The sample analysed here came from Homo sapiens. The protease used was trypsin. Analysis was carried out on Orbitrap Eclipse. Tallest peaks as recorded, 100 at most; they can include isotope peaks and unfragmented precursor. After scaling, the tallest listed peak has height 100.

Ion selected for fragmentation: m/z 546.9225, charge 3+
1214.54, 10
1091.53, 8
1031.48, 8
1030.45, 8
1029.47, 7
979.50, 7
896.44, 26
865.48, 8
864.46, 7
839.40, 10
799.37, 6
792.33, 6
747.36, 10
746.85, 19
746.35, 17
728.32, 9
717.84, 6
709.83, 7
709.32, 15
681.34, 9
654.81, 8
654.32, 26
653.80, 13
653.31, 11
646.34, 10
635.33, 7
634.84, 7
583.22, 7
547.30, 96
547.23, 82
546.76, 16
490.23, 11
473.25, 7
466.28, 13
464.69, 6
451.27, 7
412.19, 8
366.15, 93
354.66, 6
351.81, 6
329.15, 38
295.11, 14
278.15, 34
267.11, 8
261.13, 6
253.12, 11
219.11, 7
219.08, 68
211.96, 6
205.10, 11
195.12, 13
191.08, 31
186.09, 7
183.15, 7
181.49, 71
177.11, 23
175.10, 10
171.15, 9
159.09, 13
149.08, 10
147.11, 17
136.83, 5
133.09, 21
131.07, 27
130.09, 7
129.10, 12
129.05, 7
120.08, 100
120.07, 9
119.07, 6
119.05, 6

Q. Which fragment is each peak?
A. 120.08 imm(F); 129.10 y1-H2O; 130.09 y1-NH3; 147.11 y1; 159.09 imm(W); 205.10 b2; 278.15 y2; 490.23 y4; 646.34 y5; 653.80 y10 2+; 709.32 y11-NH3 2+; 717.84 y11 2+; 746.35 y12 2+; 746.85 y12 2+ isotope; 747.36 y12 2+ 2nd isotope; 1091.53 y8

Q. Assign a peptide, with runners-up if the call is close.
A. FGQTNC(+57.02)WVRPDMK
Est. probability: 0.99
Could also be: n/a

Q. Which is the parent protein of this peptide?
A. Leucine--tRNA ligase, cytoplasmic (LARS1, Q9P2J5), residues 300 to 312.